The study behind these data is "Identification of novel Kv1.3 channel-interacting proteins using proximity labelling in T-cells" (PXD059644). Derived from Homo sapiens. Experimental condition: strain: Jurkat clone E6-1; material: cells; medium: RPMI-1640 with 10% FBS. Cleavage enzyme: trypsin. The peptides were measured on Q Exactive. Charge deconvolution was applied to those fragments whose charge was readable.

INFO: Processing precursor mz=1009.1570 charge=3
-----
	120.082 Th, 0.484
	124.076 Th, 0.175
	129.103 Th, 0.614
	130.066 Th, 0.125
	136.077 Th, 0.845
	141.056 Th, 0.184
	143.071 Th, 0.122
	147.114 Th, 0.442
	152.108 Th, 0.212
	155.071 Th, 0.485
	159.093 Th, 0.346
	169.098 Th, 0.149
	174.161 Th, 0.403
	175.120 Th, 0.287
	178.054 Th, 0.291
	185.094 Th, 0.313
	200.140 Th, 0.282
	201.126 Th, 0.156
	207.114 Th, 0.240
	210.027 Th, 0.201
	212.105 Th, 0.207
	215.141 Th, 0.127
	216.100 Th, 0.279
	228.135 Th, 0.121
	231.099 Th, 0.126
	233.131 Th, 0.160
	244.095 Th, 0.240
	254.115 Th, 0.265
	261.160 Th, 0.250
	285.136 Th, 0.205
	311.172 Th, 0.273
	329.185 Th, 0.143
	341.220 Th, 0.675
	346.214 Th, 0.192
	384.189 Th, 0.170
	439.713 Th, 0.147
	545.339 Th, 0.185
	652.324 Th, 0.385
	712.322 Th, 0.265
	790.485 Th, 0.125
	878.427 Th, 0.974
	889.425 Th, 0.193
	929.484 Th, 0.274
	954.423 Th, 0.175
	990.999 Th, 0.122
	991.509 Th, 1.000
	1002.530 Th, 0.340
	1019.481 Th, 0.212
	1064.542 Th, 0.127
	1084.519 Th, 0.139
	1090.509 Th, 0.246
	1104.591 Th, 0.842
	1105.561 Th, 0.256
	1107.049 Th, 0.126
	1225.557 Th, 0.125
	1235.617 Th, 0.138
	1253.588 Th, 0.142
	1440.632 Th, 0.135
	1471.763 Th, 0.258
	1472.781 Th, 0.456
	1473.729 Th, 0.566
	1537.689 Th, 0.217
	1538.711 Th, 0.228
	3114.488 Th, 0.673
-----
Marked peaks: 991.509 = b9, 878.427 = b8, 1104.591 = b10, 129.103 = y1-H2O, 120.082 = F immonium, 147.114 = y1, 652.324 = b6, 254.115 = y4-NH3++, 712.322 = y6, 1471.763 = b14-NH3, 1090.509 = y10-CH4SO, 1537.689 = y14, 285.136 = b2, 954.423 = y8, 384.189 = internal PSQA, 439.713 = b8++, 1235.617 = y23-H2O++, 1440.632 = y13, 1225.557 = y11, 130.066 = y2-NH3++, 143.071 = b2++
Sequence: HFPVGNPEILPSSLPSQAAENQTSTM[+15.9949]EK [good, 90%]
Modified residues: oxidation on M26; Calculated mass: 3024.4499 Da; Error: -0.2 ppm; Intensity explained: 39%; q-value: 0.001; Protein: XIAP-associated factor 1 (XAF1, Q6GPH4); Protein positions: 181-208; Species: Homo sapiens